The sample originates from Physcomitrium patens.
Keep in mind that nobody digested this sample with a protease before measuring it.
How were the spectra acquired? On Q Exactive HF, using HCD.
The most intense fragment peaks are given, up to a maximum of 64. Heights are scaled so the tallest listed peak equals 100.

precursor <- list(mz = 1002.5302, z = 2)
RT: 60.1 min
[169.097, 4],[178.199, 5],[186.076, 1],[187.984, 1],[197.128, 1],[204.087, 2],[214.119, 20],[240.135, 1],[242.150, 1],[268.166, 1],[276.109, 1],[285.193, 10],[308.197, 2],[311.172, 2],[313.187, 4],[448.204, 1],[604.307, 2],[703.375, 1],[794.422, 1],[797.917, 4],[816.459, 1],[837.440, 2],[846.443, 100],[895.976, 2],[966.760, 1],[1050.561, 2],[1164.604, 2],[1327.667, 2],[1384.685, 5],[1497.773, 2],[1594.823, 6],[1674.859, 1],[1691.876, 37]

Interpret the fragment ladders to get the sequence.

Precursor m/z 1002.5302, charge 2+, neutral mass 2003.046 Da.

y ions: C-terminus first, starting mass water plus a proton (19.018):
y 448.204: +429.186 = residues not identified by this step
y 604.307: +156.103 = R
y 703.375: +99.068 = V
y 816.459: +113.084 = L/I
y 1050.561: +234.102 = perhaps A + Y, or F + S, or H + P (order unknown)
y 1164.604: +114.043 = N
y 1327.667: +163.063 = Y
y 1384.685: +57.018 = G
y 1497.773: +113.088 = L/I
y 1594.823: +97.050 = P
y 1691.876: +97.053 = P
What remains between the final y ion and the whole peptide (MH+)? 312.18 = residues not identified by this step

b ladder as read from the N-terminus, with a proton (1.007) as the base:
b 214.119: +213.112 = perhaps G + R, or N + V (order unknown)
b 313.187: +99.068 = V

Putting the steps together: <gap 213.112>VPPLGYN<gap 234.102>LVR<gap 429.186>. This is not a full sequence. Mass does not tell L from I, so L stands for either.

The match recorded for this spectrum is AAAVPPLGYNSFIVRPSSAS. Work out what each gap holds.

AAA accounts for the 213.112 gap (calc. 213.111).
SF accounts for the 234.102 gap (calc. 234.100).
PSSAS accounts for the 429.186 gap (calc. 429.186).
The whole peptide comes to 2003.048 Da, against 2003.046 measured.

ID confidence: firm, 99%
Ion assignments: 197.128 [VP internal], 214.119 [b3], 242.150 [AAV internal], 268.166 [AVP internal], 285.193 [a4], 308.197 [PPL internal], 313.187 [b4], 448.204 [y5], 604.307 [y6], 703.375 [y7], 797.917 [y15^2], 816.459 [y8], 837.440 [y16-H2O^2], 846.443 [y16^2], 895.976 [y17^2], 1050.561 [y10], 1164.604 [y11], 1327.667 [y12], 1384.685 [y13], 1497.773 [y14], 1594.823 [y15], 1674.859 [y16-NH3], 1691.876 [y16]